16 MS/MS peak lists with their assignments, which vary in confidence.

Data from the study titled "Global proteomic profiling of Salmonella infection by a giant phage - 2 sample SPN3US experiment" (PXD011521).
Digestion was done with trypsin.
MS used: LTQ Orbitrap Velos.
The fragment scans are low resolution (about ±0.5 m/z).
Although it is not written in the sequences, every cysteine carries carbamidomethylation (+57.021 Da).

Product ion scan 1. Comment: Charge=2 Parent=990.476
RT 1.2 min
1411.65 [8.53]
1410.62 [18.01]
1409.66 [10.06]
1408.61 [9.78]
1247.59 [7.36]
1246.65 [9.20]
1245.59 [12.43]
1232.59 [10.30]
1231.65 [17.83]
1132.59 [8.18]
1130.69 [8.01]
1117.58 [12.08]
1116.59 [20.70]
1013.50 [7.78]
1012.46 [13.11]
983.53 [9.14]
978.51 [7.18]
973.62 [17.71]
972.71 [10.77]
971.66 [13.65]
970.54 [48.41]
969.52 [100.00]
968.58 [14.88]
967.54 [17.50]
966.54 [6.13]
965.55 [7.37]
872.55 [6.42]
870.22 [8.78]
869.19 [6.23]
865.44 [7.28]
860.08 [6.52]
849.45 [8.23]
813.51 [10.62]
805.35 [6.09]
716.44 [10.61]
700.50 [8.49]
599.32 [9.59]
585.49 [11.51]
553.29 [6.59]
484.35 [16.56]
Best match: ELLSQYDFPGDDTPIIR isolated at M+1 0.90
Mods: none
Formula: C89H135N21O30
Matched intensity: 22%
Backbone bonds with an ion: 5 of 16
Observed mass: 1978.937 Da (M+1 peak)
Peaks accounted for: 553.29 -> b5-H2O; 599.32 -> y5; 716.44 -> b6-H2O; 849.45 -> b7; 860.08 -> y15-H2O²⁺; 965.55 -> y9-H2O; 978.51 -> b8-H2O; 983.53 -> y9; 1130.69 -> y10; 1132.59 -> b10-H2O; 1245.59 -> y11; 1246.65 -> y11+i; 1408.61 -> y12; 1409.66 -> y12+i

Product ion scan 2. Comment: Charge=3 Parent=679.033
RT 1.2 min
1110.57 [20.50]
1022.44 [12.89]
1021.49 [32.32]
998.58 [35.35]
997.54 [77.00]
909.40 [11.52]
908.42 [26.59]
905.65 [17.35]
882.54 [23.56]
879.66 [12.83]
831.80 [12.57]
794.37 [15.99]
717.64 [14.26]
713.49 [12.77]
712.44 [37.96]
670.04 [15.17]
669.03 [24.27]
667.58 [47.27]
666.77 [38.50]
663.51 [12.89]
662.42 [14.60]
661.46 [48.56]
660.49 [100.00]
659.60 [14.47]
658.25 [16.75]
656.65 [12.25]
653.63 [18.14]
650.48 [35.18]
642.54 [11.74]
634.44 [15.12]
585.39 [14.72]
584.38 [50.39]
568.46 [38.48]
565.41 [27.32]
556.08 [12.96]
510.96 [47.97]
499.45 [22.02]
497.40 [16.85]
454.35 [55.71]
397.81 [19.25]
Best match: QPFSNTHLIN[Deamidated]GIQPNLLK 0.80; else something else 0.20
Observed mass: 2034.077 Da
Peaks accounted for: 499.45 -> y9²⁺; 510.96 -> b9-H2O²⁺; 556.08 -> y10²⁺; 568.46 -> b10-H2O²⁺; 584.38 -> y5; 585.39 -> y5+i; 658.25 -> b6-NH3; 712.44 -> y6; 713.49 -> y6+i; 794.37 -> b7-H2O; 831.80 -> b15²⁺ or y15²⁺; 879.66 -> b16-H2O²⁺; 882.54 -> y8; 905.65 -> y16²⁺; 908.42 -> b8-NH3; 909.40 -> b8-NH3+i; 997.54 -> y9; 998.58 -> y9+i; 1110.57 -> y10

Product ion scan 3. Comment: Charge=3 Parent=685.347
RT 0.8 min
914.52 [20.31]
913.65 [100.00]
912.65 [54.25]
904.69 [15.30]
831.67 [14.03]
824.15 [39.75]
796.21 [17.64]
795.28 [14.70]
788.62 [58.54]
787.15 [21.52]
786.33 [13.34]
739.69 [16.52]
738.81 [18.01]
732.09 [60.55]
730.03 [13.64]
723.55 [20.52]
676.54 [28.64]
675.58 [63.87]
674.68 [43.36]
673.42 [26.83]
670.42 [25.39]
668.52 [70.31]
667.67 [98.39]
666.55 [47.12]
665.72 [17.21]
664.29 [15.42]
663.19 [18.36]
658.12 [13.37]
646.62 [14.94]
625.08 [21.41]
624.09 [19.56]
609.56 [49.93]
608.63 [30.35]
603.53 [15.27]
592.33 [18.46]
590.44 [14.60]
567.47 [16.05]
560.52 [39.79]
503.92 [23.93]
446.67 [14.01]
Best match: unknown
Observed mass: 2053.019 Da

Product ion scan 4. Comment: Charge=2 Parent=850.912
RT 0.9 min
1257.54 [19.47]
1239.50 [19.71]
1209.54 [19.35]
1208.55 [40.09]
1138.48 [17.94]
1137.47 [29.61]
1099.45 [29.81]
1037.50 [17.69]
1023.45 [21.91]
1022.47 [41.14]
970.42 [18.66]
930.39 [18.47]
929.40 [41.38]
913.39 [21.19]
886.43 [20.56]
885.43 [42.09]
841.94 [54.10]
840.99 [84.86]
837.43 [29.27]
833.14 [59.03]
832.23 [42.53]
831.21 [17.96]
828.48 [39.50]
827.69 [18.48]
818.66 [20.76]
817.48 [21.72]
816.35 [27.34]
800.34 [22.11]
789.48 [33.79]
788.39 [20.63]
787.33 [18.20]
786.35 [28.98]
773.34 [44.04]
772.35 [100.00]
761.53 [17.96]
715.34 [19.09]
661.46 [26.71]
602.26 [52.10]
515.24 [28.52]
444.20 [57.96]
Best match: no reliable match
Observed mass: 1699.809 Da

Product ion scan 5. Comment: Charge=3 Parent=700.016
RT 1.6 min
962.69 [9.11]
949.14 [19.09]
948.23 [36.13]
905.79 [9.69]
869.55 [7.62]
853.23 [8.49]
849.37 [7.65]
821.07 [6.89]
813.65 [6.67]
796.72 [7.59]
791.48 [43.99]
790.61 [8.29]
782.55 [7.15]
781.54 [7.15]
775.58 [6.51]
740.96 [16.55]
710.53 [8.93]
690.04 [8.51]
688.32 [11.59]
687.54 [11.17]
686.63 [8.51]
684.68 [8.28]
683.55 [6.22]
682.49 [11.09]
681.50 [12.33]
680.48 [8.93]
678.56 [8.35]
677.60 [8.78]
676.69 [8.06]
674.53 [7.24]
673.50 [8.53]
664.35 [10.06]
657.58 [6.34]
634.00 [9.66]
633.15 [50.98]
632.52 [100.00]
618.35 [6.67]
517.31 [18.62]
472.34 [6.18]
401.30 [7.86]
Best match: AFAAGVTP[Oxidation]AQCFEM[Oxidation]LALIR 0.35; else something else 0.65
Observed mass: 2097.026 Da
Peaks accounted for: 401.30 -> y3; 472.34 -> y4; 517.31 -> b6; 618.35 -> b7; 684.68 -> y11²⁺; 740.96 -> y12²⁺; 782.55 -> y13-H2O²⁺; 791.48 -> y13²⁺; 849.37 -> b16²⁺; 869.55 -> y15²⁺; 905.79 -> b17²⁺; 962.69 -> b18²⁺

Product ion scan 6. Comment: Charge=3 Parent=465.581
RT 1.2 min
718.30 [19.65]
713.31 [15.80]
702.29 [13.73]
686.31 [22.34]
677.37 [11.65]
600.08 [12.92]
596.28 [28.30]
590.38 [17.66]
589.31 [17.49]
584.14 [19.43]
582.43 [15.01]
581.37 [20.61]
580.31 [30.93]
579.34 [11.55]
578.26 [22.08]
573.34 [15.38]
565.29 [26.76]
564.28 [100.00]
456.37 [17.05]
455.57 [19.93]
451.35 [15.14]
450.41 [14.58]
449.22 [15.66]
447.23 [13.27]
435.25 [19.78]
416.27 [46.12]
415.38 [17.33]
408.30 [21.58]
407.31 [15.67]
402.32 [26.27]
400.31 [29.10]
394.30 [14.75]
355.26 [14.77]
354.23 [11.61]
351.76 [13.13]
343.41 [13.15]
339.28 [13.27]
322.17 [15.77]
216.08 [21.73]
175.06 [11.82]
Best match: SKP[Oxidation]EM[Oxidation]LIELFR 0.65; else something else 0.35
Observed mass: 1393.721 Da
Peaks accounted for: 175.06 -> y1; 216.08 -> b2; 322.17 -> y2; 339.28 -> y5²⁺; 407.31 -> b7-H2O²⁺; 416.27 -> b7²⁺; 435.25 -> y3; 564.28 -> y4; 565.29 -> y4+i; 590.38 -> y9²⁺; 677.37 -> y5; 718.30 -> b6

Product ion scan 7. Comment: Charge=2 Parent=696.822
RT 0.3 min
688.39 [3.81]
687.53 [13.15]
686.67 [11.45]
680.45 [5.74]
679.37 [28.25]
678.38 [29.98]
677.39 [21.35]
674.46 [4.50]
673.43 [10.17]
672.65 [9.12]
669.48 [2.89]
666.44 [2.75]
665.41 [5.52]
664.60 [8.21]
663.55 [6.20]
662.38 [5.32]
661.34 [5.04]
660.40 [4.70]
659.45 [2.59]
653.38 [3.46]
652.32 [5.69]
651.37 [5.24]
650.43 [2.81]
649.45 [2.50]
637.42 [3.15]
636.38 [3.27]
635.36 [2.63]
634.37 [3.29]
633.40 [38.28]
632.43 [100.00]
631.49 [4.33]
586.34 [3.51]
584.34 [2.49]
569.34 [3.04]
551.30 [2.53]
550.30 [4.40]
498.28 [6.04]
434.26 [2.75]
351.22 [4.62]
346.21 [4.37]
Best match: GKEGM[Dioxidation]NASPDGVAK 0.35; else something else 0.65
Observed mass: 1391.629 Da
Peaks accounted for: 569.34 -> y6-NH3; 586.34 -> y6; 632.43 -> b6-NH3; 633.40 -> b6-NH3+i; 673.43 -> y7; 674.46 -> y7+i

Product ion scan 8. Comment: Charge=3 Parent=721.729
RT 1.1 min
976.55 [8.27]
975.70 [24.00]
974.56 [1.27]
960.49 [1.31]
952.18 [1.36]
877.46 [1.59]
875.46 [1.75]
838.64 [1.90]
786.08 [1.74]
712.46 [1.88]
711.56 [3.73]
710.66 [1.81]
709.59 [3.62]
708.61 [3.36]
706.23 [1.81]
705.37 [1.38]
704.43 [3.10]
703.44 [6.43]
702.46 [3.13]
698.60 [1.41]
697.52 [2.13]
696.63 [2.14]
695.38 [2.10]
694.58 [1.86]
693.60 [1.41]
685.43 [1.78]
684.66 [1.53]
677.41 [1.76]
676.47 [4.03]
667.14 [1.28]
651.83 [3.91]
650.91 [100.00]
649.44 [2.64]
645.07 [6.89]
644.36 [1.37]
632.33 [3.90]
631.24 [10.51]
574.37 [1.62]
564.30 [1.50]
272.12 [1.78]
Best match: LVPAATEGGLHQIETASGAVLK isolated at M+1 0.60; else something else 0.40
Observed mass: 2162.165 Da (M+1 peak)
Peaks accounted for: 650.91 -> y20³⁺; 703.44 -> y14-H2O²⁺; 975.70 -> y20²⁺

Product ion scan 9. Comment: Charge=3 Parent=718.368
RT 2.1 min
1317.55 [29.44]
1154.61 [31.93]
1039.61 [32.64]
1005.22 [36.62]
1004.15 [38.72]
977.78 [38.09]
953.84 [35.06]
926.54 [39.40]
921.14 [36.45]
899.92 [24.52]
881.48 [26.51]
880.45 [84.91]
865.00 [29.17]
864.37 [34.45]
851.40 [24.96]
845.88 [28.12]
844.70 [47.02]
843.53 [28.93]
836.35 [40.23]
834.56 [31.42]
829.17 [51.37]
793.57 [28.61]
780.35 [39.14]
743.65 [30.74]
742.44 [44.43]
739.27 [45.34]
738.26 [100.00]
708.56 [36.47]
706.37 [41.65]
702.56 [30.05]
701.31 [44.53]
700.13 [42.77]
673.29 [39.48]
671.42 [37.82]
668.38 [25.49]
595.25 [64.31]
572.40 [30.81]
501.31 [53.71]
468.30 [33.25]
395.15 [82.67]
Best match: LGLALAEDE[Methyl]IDYLQEAFTK 0.65; else LGLALAED[Methyl]EIDYLQEAFTK 0.15; else LGLALAE[Methyl]DEIDYLQEAFTK 0.05
Observed mass: 2152.082 Da
Peaks accounted for for the leading candidate: 395.15 -> y3; 468.30 -> b5; 595.25 -> y5; 668.38 -> b7; 780.35 -> b14²⁺; 836.35 -> y7; 843.53 -> y14²⁺; 844.70 -> b15²⁺; 899.92 -> y15²⁺; 926.54 -> b9 or y16-H2O²⁺; 953.84 -> b17²⁺; 1004.15 -> b18²⁺; 1039.61 -> b10; 1154.61 -> b11; 1317.55 -> b12

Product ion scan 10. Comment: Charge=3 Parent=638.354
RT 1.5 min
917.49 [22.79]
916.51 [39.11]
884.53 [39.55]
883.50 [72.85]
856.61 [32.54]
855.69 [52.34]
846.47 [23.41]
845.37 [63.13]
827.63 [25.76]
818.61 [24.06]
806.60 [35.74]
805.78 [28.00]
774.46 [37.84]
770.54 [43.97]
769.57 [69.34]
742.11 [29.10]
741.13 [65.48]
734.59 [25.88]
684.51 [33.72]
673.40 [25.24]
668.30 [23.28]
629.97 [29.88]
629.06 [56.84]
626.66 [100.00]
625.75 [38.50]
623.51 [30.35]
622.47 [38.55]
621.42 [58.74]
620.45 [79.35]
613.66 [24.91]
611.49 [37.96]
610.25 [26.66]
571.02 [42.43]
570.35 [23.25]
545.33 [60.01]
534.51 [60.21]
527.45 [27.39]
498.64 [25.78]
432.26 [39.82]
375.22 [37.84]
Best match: LAVGE[Methyl]ALTNIAATEIGDIK 0.35; else something else 0.65
Observed mass: 1912.040 Da
Peaks accounted for: 375.22 -> y3; 432.26 -> y4; 498.64 -> b10²⁺; 534.51 -> b11²⁺; 545.33 -> y5; 611.49 -> b13-H2O²⁺; 620.45 -> b13²⁺; 668.30 -> b7; 818.61 -> b17-H2O²⁺; 827.63 -> b17²⁺; 846.47 -> y8; 883.50 -> b9; 884.53 -> b9+i

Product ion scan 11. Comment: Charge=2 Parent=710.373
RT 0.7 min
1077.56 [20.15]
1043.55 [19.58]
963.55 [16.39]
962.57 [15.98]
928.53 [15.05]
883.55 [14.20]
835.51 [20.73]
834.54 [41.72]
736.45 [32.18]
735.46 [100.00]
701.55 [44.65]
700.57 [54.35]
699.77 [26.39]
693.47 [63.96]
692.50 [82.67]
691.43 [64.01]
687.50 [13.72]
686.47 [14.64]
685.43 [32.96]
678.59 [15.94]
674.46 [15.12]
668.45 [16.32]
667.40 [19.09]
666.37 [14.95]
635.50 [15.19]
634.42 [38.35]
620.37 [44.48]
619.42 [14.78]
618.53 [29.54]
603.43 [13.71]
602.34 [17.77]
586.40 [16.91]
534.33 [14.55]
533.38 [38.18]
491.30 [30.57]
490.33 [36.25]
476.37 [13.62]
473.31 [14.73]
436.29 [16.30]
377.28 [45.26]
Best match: IASAN[Deamidated]QVTTGVTTR 0.55; else IASANQ[Deamidated]VTTGVTTR 0.40
Observed mass: 1418.731 Da
Peaks accounted for for the leading candidate: 377.28 -> y3; 476.37 -> y4; 533.38 -> y5; 534.33 -> y5+i; 586.40 -> b6; 618.53 -> y12²⁺; 634.42 -> y6; 635.50 -> y6+i; 667.40 -> b7-H2O; 685.43 -> b7; 686.47 -> b7+i; 735.46 -> y7; 736.45 -> y7+i; 834.54 -> y8; 835.51 -> y8+i; 962.57 -> y9; 1043.55 -> b11; 1077.56 -> y10

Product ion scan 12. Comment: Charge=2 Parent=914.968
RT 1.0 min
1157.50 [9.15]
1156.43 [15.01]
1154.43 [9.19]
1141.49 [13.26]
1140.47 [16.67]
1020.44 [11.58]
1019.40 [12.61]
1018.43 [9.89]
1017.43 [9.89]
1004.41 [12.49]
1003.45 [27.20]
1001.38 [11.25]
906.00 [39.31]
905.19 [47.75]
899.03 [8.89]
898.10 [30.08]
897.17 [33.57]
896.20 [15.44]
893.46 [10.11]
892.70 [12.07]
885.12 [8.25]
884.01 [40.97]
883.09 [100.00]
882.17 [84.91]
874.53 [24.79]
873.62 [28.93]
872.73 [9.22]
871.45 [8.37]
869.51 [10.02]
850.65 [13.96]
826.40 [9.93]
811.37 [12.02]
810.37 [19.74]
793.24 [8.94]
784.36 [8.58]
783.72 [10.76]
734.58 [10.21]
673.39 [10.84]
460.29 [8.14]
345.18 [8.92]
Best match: M[Oxidation]VVTLIHPIAM[Dioxidation]DDGLR 0.40; else something else 0.60
Observed mass: 1827.921 Da
Peaks accounted for: 345.18 -> y3; 460.29 -> y4; 673.39 -> b6; 810.37 -> b7; 811.37 -> b7+i; 1001.38 -> y9-H2O; 1019.40 -> y9; 1156.43 -> y10; 1157.50 -> y10+i

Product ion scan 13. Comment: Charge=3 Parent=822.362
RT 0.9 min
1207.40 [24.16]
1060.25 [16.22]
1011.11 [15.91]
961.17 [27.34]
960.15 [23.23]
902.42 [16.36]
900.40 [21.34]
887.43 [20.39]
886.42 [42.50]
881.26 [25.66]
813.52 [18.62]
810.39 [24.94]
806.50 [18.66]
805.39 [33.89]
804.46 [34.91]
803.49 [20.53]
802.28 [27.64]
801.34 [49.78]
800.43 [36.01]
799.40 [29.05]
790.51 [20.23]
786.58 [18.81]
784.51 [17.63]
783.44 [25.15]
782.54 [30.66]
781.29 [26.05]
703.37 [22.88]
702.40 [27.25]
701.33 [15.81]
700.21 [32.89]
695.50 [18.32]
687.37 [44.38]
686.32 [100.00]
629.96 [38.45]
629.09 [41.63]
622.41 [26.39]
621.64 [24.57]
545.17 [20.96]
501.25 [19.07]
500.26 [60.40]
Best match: SNQNTCINQM[Oxidation]P[Oxidation]CVSLGEPVER 0.70; else something else 0.30
Observed mass: 2464.064 Da
Peaks accounted for: 500.26 -> y4; 501.25 -> y4+i; 545.17 -> b5; 686.32 -> y6; 687.37 -> y6+i; 790.51 -> b13²⁺; 799.40 -> y7; 881.26 -> y15²⁺ or b15-H2O²⁺; 886.42 -> y8; 887.43 -> y8+i; 961.17 -> y16²⁺; 1207.40 -> b10

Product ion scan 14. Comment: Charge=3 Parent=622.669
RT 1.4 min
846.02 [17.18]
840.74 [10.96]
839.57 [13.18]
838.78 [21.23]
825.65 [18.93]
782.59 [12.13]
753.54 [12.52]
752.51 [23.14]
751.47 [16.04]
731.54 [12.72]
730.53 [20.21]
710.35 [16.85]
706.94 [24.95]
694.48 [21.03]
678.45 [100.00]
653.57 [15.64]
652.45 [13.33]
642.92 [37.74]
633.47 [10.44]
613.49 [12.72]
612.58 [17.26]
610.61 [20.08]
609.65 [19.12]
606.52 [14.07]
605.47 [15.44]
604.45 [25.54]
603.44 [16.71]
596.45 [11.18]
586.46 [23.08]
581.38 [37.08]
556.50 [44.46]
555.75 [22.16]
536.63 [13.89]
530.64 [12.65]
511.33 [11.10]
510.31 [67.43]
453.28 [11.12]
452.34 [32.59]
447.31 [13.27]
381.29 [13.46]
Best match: KIDAYAPDVVVLAGFMR isolated at M+1 0.85; else something else 0.15
Mods: none
Formula: C86H137N21O23S
Matched intensity: 39%
Backbone bonds with an ion: 5 of 16
Observed mass: 1864.985 Da (M+1 peak)
Peaks accounted for: 510.31 -> y4; 511.33 -> y4+i; 581.38 -> y5; 586.46 -> b11²⁺; 642.92 -> b12²⁺; 678.45 -> b13²⁺; 694.48 -> y6; 706.94 -> b14²⁺; 846.02 -> b16²⁺

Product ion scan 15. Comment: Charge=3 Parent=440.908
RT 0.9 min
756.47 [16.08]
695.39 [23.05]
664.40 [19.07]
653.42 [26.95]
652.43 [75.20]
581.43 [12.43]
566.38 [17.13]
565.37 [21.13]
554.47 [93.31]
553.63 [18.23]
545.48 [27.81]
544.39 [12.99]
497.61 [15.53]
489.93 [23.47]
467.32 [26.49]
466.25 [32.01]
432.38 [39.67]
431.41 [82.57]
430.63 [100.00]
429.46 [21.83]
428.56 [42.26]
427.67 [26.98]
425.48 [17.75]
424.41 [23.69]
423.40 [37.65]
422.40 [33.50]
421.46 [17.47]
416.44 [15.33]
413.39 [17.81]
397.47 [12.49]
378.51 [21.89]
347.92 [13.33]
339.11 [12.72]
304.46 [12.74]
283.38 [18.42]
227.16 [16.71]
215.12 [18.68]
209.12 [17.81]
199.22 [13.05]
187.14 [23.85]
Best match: ILAQSIEVYQ[Deamidated]R 0.25; else ILAQ[Deamidated]SIEVYQR 0.10; else something else 0.65
Observed mass: 1319.702 Da
Peaks accounted for for the leading candidate: 199.22 -> a2; 209.12 -> b2-H2O; 227.16 -> b2; 378.51 -> b7²⁺; 427.67 -> b8²⁺; 695.39 -> y5

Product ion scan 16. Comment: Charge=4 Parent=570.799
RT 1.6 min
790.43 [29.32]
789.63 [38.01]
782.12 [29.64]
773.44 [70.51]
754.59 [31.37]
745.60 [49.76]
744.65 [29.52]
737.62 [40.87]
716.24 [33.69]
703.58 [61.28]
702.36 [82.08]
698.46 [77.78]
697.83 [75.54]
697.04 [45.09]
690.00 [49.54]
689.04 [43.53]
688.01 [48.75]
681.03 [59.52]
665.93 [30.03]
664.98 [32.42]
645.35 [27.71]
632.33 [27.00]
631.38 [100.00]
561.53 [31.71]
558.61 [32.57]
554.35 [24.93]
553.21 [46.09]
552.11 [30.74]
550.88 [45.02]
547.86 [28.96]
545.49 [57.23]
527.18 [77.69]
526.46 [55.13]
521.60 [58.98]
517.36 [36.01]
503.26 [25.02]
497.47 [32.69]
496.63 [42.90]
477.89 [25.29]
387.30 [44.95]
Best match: no reliable match
Observed mass: 2279.167 Da